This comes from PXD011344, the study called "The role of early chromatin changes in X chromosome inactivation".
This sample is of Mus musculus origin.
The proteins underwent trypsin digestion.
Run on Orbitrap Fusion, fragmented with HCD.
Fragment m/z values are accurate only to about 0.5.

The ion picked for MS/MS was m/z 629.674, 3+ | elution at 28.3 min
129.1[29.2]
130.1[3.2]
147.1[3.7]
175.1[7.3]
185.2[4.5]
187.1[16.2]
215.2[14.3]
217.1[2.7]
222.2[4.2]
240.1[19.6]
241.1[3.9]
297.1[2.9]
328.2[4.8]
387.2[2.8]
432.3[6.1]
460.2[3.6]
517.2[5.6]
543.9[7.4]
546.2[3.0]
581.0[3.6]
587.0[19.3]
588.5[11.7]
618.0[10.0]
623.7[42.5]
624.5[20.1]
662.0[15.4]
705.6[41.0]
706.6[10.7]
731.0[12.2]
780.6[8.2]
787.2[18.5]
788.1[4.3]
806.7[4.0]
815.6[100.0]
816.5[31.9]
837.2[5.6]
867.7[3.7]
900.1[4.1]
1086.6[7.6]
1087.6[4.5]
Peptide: TLIVSEASPENGKESVVK (very likely)
PTMs: none
Intensity explained: 34%
Bonds covered: 7 of 17
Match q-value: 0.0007
Order taken from the database: T1-L2, S5-A7, P9-E14, S15-V17
Peak labels:
129.1[29.2] y1-H2O
130.1[3.2] unassigned
147.1[3.7] y1
175.1[7.3] unassigned
185.2[4.5] unassigned
187.1[16.2] a2
215.2[14.3] b2
217.1[2.7] unassigned
222.2[4.2] unassigned
240.1[19.6] unassigned
241.1[3.9] unassigned
297.1[2.9] unassigned
328.2[4.8] unassigned
387.2[2.8] unassigned
432.3[6.1] y4
460.2[3.6] unassigned
517.2[5.6] unassigned
543.9[7.4] y10++
546.2[3.0] unassigned
581.0[3.6] unassigned
587.0[19.3] y11++
588.5[11.7] unassigned
618.0[10.0] unassigned
623.7[42.5] precursor-H2O+++
624.5[20.1] unassigned
662.0[15.4] unassigned
705.6[41.0] unassigned
706.6[10.7] unassigned
731.0[12.2] y14++
780.6[8.2] y15++
787.2[18.5] unassigned
788.1[4.3] unassigned
806.7[4.0] unassigned
815.6[100.0] unassigned
816.5[31.9] unassigned
837.2[5.6] y16++
867.7[3.7] unassigned
900.1[4.1] unassigned
1086.6[7.6] y10
1087.6[4.5] y10 isotope